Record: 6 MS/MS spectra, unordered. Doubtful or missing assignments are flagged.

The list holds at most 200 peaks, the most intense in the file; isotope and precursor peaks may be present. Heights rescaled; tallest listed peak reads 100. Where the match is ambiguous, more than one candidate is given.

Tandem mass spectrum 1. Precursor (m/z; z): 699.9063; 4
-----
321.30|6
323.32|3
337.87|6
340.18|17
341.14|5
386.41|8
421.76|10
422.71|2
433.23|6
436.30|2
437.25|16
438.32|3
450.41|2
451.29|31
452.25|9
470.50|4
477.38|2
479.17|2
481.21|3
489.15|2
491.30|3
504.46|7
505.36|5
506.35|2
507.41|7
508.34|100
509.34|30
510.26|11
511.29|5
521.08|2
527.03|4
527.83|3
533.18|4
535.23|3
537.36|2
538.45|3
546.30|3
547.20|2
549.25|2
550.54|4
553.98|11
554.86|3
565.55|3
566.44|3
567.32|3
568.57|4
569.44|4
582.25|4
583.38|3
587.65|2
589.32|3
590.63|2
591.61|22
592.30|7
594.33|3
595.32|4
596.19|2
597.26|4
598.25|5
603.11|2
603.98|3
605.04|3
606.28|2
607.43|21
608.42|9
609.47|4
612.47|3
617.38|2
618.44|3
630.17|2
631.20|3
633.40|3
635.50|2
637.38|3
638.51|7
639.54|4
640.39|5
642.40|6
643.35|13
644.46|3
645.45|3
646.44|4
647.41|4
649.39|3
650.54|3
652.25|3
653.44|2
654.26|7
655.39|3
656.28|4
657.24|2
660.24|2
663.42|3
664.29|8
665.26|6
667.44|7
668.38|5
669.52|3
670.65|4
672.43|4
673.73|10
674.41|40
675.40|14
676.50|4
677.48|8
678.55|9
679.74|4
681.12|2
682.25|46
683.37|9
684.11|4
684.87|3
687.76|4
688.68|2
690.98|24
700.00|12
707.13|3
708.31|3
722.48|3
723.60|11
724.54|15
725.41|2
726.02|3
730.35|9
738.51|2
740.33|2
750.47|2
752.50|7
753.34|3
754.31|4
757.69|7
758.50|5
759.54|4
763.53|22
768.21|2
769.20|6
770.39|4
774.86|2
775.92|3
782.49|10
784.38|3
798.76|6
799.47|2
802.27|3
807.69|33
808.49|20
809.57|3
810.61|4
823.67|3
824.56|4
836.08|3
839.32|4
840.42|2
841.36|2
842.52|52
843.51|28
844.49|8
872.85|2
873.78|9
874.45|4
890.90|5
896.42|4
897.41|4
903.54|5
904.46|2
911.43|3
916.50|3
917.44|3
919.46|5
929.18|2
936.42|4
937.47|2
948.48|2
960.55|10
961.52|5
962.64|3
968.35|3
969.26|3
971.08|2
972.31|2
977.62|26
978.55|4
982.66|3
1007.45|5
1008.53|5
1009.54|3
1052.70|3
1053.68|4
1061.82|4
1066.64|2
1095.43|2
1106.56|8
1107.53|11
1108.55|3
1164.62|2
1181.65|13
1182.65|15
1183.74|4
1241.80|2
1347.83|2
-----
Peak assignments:
ion	m/z
y2	508.34
b5	842.52
b3	674.41
y15++	807.69
y1	451.29
y2 13C	509.34
b5 13C	843.51
y3	607.43
b3 13C	675.40
b8 or y22++	1181.65
b5++	421.76
y12++	673.73
y4	678.55
y3 13C	608.42
y1 13C	452.25
b1	433.23
y4 13C	679.74
b2	546.30
Top candidate: [+304.2071]-QLQPAPLEPLGSPDAGLGAAVGK[+304.2071] picked at isotope +2, firm, 99%
Theoretical neutral mass: 2793.5886 Da
Bond coverage: 10 of 22
Observed mass: 2795.596 Da (M+2 peak)

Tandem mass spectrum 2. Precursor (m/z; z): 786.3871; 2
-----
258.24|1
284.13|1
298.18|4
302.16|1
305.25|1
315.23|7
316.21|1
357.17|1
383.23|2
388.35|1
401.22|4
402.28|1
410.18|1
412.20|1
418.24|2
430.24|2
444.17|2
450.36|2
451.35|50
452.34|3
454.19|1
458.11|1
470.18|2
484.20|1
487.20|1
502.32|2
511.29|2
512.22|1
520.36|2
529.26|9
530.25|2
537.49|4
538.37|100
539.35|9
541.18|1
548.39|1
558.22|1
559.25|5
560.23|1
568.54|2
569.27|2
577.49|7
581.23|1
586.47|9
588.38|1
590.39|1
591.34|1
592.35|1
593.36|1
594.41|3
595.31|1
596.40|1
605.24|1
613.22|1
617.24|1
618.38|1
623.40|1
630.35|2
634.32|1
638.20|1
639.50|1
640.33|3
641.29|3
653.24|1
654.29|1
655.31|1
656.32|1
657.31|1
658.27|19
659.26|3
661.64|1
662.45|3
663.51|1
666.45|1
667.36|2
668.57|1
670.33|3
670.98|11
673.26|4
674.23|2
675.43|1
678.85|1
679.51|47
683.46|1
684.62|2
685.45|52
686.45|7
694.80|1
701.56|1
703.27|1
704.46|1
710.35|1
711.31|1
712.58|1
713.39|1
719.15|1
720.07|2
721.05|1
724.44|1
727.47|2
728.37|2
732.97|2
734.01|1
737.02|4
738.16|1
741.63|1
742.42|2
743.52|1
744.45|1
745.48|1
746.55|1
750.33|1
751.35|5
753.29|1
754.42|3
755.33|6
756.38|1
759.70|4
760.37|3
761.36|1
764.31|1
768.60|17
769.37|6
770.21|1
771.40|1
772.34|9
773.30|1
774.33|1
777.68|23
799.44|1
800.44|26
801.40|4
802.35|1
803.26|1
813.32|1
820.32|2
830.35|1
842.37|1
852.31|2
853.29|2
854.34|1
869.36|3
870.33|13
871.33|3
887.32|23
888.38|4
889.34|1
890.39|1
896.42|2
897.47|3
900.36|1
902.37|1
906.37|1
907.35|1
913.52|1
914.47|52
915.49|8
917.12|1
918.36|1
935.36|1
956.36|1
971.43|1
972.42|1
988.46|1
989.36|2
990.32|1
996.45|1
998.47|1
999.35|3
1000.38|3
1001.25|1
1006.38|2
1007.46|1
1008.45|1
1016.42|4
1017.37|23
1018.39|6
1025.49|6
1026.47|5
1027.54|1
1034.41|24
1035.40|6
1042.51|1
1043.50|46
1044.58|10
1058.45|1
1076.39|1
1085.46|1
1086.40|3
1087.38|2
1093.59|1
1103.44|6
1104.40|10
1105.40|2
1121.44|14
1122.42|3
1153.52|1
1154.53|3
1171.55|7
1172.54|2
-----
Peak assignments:
ion	m/z
y2	538.37
y5	914.47
y3	685.45
y1	451.35
y8++	679.51
y6	1043.50
y4	800.44
b8	1034.41
b7	887.32
b8-NH3	1017.37
p-H2O++	777.68
b5	658.27
b9	1121.44
b7-NH3	870.33
b9-NH3	1104.40
y6 13C	1044.58
b6	772.34
y7++	586.47
b4	529.26
y2 13C	539.35
y5 13C	915.49
y3 13C	686.45
y7	1171.55
b9-H2O	1103.44
b8 13C	1035.40
y6-H2O	1025.49
b6-NH3	755.33
b8-NH3 13C	1018.39
b8-H2O	1016.42
b3	401.22
y4 13C	801.40
b7 13C	888.38
y1 13C	452.34
b7-H2O	869.36
b9 13C	1122.42
y7-NH3	1154.53
b5 13C	659.26
b5-H2O	640.33
y5-NH3	897.47
b7-NH3 13C	871.33
b4-H2O	511.29
y5-H2O	896.42
b4 13C	530.25
b9-NH3 13C	1105.40
b3-H2O	383.23
y7 13C	1172.54
b6 13C	773.30
b3 13C	402.28
b6-NH3 13C	756.38
Top candidate: VDWQENDFSK[+304.2071], firm, 99%
Theoretical neutral mass: 1570.7588 Da
Precursor mass error: +0.5 ppm
Bond coverage: 8 of 9
Observed mass: 1570.760 Da

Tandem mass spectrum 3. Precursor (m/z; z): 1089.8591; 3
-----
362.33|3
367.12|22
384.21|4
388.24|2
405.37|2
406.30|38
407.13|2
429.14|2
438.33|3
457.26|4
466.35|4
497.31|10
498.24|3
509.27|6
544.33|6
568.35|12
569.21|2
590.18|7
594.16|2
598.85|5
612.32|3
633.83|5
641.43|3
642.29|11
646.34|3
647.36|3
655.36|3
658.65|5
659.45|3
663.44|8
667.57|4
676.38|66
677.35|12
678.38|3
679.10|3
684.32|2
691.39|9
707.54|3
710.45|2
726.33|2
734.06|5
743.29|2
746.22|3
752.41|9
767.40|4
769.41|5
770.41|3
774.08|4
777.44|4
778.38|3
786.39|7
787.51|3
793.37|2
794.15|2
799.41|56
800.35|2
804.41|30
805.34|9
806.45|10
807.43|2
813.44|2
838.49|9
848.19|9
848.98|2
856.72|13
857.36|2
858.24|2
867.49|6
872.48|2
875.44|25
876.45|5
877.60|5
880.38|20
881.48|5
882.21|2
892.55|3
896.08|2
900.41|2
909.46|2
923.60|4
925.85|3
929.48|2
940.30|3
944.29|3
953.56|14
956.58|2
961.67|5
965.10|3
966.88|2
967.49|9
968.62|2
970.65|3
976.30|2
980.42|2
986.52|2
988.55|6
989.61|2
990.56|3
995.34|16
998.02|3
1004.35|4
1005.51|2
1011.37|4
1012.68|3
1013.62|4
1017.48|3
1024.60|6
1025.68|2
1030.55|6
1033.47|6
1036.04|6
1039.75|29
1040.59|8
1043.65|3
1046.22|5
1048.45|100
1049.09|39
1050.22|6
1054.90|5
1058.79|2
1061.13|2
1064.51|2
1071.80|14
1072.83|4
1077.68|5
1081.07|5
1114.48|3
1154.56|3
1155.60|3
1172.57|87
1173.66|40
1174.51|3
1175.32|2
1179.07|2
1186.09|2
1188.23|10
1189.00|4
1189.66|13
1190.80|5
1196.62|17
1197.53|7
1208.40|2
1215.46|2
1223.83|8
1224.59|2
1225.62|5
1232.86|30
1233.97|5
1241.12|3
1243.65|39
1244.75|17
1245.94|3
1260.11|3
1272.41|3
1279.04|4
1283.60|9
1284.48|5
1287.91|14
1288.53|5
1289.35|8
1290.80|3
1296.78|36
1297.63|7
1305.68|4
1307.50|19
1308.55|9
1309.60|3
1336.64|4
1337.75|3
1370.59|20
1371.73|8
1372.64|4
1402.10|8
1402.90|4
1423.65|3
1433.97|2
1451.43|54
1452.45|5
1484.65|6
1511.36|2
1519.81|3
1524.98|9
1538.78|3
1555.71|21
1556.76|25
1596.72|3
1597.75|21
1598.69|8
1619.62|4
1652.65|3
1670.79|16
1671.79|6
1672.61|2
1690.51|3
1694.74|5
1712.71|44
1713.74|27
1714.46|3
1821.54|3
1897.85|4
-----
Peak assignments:
ion	m/z
b17++	1048.45
y11	1172.57
y6	676.38
b12++	799.41
b25++	1451.43
b13	1712.71
y11 13C	1173.66
y12	1243.65
b1	406.30
b22++	1296.78
y7	804.41
b21++	1232.86
b17-H2O++	1039.75
b13 13C	1713.74
y15 13C	1556.76
y8	875.44
y3	367.12
y15	1555.71
b12	1597.75
b10	1370.59
b8	1196.62
y12 13C	1244.75
y16	1670.79
y6 13C	677.35
b9++	642.29
b20-H2O++	1188.23
b26++	1524.98
b4	691.39
b9	1283.60
b6	967.49
y7 13C	805.34
b5	838.49
a4	663.44
b12 13C	1598.69
b24++	1402.10
b8 13C	1197.53
y7-H2O	786.39
y16 13C	1671.79
y9	988.55
b11	1484.65
y12-H2O	1225.62
b9 13C	1284.48
b13-H2O	1694.74
y8 13C	876.45
y18	1897.85
y7-H2O 13C	787.51
y11-H2O	1154.56
b7-NH3	1064.51
y9 13C	989.61
b1 13C	407.13
b6 13C	968.62
Top candidate: [+304.2071]-TPSTM[+15.9949]ENDSSNLDPSQAPSLAQPLVFSN, firm, 98%
Theoretical neutral mass: 3266.5574 Da
Precursor mass error: -0.6 ppm
Bond coverage: 19 of 27
Observed mass: 3266.555 Da
Peptide ends: one end was not made by the enzyme

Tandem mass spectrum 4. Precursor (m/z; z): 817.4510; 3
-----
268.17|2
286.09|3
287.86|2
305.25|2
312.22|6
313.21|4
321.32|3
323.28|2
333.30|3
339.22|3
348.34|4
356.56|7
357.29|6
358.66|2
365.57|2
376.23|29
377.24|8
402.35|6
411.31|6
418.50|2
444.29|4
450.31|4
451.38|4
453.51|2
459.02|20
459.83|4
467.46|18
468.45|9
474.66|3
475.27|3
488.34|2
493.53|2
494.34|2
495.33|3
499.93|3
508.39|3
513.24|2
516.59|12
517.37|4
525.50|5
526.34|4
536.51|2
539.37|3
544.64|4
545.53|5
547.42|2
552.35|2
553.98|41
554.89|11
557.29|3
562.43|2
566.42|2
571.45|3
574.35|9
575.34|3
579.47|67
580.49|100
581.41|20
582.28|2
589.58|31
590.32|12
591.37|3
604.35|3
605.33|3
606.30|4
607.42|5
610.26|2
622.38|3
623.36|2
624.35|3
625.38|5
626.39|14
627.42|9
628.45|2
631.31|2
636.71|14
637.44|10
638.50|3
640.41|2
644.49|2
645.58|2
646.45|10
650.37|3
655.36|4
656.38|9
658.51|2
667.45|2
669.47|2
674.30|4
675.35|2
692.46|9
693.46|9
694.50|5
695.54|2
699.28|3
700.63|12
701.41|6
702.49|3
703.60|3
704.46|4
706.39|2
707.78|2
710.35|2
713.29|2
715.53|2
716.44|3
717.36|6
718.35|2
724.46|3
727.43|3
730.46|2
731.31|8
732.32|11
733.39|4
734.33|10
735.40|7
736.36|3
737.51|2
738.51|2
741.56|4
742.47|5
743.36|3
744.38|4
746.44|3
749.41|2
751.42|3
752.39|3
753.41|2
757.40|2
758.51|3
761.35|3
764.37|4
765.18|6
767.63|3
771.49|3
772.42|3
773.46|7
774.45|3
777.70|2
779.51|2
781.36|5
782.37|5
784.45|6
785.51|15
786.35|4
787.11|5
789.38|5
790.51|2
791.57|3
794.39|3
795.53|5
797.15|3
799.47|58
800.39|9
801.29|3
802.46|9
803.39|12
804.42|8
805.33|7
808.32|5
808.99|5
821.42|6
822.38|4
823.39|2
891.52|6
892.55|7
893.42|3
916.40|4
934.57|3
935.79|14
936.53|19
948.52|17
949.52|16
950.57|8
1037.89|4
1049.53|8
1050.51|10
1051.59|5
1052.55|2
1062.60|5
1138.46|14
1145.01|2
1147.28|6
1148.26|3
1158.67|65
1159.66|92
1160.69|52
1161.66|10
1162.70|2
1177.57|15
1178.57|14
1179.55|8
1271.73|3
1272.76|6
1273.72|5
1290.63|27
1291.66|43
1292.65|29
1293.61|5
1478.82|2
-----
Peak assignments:
ion	m/z
b9-H2O	1159.66
y5	579.47
y11	1158.67
b9-H2O 13C	1160.69
b8++	553.98
b9++	589.58
b1	376.23
b10	1290.63
y14+++	467.46
y9	948.52
b9	1177.57
b9 13C	1178.57
b16++	935.79
y12++ or b10-H2O++	636.71
y14++	700.63
b5-H2O or y7-NH3	803.39
b4	734.33
y6	692.46
y7-H2O	802.46
b3	574.35
b1 13C	377.24
b7	1049.53
y8	891.52
b5	821.42
y2	312.22
b5 13C	822.38
b3 13C	575.34
y12	1271.73
b6	934.57
Top candidate: [+304.2071]-APTC[+57.0215]SLDGALPLGAQIPAVHR picked at isotope +2, fair, 70%; [+304.2071]-APTC[+57.0215]SLDGALPLGAQ[+0.9840]IPAVHR picked at isotope +1, speculative, 30%
Observed mass: 2449.331 Da (M+2 peak)

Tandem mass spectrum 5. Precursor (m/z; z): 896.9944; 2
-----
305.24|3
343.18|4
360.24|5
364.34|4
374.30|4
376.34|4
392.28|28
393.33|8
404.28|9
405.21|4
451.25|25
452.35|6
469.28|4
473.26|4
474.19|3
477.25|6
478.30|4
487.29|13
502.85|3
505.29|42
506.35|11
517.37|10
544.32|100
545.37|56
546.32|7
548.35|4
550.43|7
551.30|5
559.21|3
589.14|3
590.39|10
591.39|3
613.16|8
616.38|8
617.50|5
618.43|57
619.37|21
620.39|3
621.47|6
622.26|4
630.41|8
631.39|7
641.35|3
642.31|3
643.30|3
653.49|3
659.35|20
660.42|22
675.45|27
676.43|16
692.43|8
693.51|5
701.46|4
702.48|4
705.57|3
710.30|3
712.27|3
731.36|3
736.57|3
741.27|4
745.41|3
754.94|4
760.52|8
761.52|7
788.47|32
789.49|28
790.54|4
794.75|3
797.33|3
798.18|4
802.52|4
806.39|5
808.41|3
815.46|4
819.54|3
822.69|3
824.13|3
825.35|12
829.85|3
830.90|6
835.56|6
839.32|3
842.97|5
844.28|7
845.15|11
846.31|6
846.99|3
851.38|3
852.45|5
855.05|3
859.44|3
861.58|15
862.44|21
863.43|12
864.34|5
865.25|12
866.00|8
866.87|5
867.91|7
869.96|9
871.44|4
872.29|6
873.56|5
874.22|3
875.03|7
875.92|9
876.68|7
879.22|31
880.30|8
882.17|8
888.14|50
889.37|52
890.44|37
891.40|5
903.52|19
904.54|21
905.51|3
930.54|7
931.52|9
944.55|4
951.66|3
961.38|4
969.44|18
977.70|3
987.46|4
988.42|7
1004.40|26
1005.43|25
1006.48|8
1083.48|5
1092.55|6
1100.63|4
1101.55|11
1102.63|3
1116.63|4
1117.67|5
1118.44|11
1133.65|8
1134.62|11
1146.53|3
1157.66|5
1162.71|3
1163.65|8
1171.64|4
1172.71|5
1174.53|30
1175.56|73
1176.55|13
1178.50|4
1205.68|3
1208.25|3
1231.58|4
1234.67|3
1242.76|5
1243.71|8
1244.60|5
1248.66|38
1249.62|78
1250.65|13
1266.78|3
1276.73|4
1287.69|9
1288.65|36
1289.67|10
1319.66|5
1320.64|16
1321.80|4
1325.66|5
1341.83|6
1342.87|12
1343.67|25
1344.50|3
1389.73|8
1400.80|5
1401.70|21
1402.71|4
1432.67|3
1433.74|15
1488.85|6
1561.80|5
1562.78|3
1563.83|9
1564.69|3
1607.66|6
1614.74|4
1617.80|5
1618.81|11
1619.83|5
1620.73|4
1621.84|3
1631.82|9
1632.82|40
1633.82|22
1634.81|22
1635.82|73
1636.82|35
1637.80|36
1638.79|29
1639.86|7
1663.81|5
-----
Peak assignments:
ion	m/z
y11	1175.56
b3	618.43
p-H2O++	888.14
b2	505.29
b9	1248.66
y8	890.44
y12	1288.65
b5	788.47
b1	392.28
b4	675.45
y9	1005.43
y6	660.42
b3 13C	619.37
y13	1401.70
b6	903.52
y11 13C	1176.55
b2-H2O	487.29
b2 13C	506.35
y10	1118.44
b13	1618.81
y10-NH3	1101.55
y12 13C	1289.67
a3	590.39
b8	1133.65
b1 13C	393.33
y9 13C	1006.48
a5	760.52
y9-NH3	988.42
b12	1561.80
y8 13C	891.40
b10	1319.66
b13 13C	1619.83
y9-H2O	987.46
y13 13C	1402.71
y3-H2O	343.18
a1	364.34
b12 13C	1562.78
y10-NH3 13C	1102.63
y6-NH3	643.30
y6-H2O	642.31
Top candidate: [+304.2071]-SLLGIDTEDAIQ[+0.9840]GR, good, 85%; [+304.2071]-SLLGIDTEDAIQGR picked at isotope +1, speculative, 5%
Theoretical neutral mass: 1791.9539 Da
Precursor mass error: +11.3 ppm
Bond coverage: 11 of 13
Observed mass: 1791.974 Da

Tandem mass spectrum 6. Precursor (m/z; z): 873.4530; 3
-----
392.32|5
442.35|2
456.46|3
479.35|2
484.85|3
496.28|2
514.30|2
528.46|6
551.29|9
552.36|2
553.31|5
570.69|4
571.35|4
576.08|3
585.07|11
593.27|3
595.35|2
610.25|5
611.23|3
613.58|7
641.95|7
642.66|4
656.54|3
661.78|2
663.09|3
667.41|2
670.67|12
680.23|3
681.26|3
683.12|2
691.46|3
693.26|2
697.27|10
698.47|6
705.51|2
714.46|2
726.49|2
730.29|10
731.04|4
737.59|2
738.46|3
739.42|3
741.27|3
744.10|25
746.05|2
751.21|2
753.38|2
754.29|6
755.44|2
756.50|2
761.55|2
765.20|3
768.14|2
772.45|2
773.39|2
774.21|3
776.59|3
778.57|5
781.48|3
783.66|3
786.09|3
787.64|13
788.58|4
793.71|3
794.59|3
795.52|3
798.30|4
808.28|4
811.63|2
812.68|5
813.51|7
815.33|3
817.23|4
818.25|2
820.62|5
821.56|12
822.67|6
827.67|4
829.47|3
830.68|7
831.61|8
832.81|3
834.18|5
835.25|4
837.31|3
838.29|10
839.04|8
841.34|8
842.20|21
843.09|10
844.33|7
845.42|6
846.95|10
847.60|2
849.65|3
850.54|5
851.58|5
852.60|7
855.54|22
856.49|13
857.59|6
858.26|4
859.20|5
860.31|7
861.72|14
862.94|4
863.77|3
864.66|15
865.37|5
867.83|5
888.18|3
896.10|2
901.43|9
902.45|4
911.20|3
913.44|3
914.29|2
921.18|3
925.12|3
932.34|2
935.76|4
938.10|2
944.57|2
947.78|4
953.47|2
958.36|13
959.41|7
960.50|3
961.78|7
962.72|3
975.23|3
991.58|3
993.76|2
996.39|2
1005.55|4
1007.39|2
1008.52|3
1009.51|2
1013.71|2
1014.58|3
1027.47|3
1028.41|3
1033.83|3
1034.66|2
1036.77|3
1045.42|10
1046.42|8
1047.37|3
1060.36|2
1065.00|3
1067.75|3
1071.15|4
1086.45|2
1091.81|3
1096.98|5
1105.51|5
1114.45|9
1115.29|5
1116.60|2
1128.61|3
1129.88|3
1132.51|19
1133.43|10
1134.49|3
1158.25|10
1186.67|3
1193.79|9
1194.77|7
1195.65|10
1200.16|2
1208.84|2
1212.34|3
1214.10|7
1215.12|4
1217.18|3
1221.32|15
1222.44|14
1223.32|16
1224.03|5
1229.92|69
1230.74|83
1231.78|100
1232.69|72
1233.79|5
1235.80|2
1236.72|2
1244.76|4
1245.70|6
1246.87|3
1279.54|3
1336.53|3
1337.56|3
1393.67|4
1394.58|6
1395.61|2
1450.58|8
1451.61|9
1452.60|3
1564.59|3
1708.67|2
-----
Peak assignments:
ion	m/z
b10++	744.10
y12	1132.51
y10	958.36
b11++	787.64
b9++	670.67
b6++	585.07
y11	1045.42
y7 or y15++	697.27
y12 13C	1133.43
y21++ or y12-H2O	1114.45
y9	901.43
y16 13C	1451.61
y16	1450.58
y11 13C	1046.42
y10 13C	959.41
y6	610.25
y5	553.31
y9 13C	902.45
y15	1393.67
y13	1279.54
y14	1336.53
y4	496.28
Top candidate: [+304.2071]-SSK[+304.2071]GSLGGGFSSGGFSGGSFSR, firm, 99%
Theoretical neutral mass: 2617.3382 Da
Precursor mass error: -0.4 ppm
Bond coverage: 11 of 21
Observed mass: 2617.337 Da
Peptide ends: one end was not made by the enzyme

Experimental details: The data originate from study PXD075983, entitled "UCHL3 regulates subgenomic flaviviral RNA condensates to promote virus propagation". Species: Homo sapiens. The enzyme used for digestion was trypsin. Instrument: Q Exactive HF (fragmentation by CID). Fragment masses are of low resolution, good to about 0.5 m/z.